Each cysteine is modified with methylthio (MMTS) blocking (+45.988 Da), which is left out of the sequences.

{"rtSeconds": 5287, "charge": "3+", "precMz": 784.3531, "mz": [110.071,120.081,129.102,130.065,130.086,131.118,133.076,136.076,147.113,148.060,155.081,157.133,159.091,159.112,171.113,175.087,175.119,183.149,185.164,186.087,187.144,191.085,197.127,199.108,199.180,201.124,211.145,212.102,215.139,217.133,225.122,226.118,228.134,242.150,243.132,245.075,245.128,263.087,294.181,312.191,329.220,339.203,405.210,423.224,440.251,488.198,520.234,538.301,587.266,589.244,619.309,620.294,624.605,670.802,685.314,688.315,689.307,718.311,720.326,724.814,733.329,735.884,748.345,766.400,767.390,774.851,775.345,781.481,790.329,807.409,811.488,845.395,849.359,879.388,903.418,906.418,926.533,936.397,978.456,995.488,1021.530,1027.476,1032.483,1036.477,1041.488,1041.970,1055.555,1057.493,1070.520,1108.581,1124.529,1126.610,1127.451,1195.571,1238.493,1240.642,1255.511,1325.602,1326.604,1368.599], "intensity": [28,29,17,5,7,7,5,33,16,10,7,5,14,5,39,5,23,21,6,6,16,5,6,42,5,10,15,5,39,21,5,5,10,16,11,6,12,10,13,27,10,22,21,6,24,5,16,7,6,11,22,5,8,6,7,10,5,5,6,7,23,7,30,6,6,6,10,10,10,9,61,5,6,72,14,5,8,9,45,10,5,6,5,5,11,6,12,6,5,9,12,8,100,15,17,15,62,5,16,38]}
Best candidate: EMPPSDKTPLQCVMEVDTER
Probability: 0.99
Calculated mass: 2350.0313 Da | Precursor error: +2.6 ppm | Bond coverage: 11 of 19 | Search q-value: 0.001 | Protein: ATP binding cassette subfamily F member 2 (Abcf2, A0A096MIV5) | Position in protein: 154-173 | Taxon: Rattus norvegicus | Order taken from the database: E1-T8, T18-E19
Fragment matches: 175.119 is y1+, 294.181 is internal TPL-H2O, 312.191 is internal TPL, 339.203 is internal PLQ, 405.210 is y3+, 440.251 is internal TPLQ, 488.198 is internal PLQC, 520.234 is y4+, 587.266 is internal PLQCV, 619.309 is y5+, 718.311 is internal PLQCVM, 724.814 is y12-NH3++, 733.329 is y12++, 748.345 is y6+, 774.851 is y13-H2O++, 775.345 is y13-NH3++, 879.388 is y7+, 978.456 is y8+, 1127.451 is y9+, 1238.493 is y10-NH3+, 1255.511 is y10+, 1368.599 is y11+

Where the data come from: Organism: Rattus norvegicus. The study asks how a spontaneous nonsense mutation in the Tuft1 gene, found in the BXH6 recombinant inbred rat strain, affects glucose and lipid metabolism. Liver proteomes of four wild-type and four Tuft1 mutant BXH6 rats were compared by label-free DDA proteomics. Sample conditions: strain: BXH6 recombinant inbred; material: liver; genotype: Tuft1 nonsense mutant. Protease: trypsin. Measured on Orbitrap Exploris 480 (HCD).